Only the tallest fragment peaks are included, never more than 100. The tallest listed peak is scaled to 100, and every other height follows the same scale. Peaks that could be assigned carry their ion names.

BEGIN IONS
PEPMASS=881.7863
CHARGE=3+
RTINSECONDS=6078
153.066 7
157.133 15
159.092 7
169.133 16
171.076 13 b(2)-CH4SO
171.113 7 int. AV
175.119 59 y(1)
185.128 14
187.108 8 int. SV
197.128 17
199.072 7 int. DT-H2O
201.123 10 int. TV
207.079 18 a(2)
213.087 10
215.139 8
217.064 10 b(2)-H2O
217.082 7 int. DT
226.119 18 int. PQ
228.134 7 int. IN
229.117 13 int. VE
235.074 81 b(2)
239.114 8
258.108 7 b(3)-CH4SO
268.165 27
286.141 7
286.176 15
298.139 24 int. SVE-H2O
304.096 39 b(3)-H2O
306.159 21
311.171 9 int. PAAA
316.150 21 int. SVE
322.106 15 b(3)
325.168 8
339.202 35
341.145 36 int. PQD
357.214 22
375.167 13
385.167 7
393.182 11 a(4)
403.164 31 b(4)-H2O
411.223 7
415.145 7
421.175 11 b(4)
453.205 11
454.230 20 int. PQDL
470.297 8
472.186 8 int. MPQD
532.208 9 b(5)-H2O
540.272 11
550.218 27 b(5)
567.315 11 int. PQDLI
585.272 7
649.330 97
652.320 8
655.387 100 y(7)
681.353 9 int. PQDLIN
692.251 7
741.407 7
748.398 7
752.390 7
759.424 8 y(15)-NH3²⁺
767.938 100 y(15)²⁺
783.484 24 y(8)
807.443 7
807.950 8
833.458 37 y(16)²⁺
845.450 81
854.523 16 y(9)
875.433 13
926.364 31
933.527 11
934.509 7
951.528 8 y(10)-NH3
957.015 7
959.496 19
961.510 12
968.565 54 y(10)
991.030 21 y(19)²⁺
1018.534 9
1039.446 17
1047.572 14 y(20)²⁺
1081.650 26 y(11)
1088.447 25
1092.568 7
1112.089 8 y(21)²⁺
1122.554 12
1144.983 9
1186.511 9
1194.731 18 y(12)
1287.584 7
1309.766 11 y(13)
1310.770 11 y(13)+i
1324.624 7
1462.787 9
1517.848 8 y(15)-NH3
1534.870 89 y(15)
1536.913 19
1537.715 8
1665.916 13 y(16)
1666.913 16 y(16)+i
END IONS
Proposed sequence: M[Oxidation]SSVEIDTVMPQDLINAKPAAAAVR
Reliability: almost certain, 99%
Alternative assignments: none close
PTMs: oxidation on M1
Matched intensity: 59%
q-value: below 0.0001
Protein match: DNA-directed RNA polymerase subunit beta (rpoB, Q5LMQ5)
Location: 499-523
Order taken from the database: M1-S2, D7-V9, P11-Q12, P19-V24

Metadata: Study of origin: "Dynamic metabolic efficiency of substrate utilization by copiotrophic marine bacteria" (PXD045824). Species in the dataset: Alteromonas macleodii and Ruegeria pomeroyi DSS-3. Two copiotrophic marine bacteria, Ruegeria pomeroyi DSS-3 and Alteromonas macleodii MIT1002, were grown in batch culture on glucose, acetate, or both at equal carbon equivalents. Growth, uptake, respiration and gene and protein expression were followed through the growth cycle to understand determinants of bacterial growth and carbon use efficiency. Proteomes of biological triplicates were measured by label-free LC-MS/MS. The sample: strain: DSS-3; material: cells; medium: glucose + acetate. Proteins were digested with trypsin. Instrument | Orbitrap Fusion.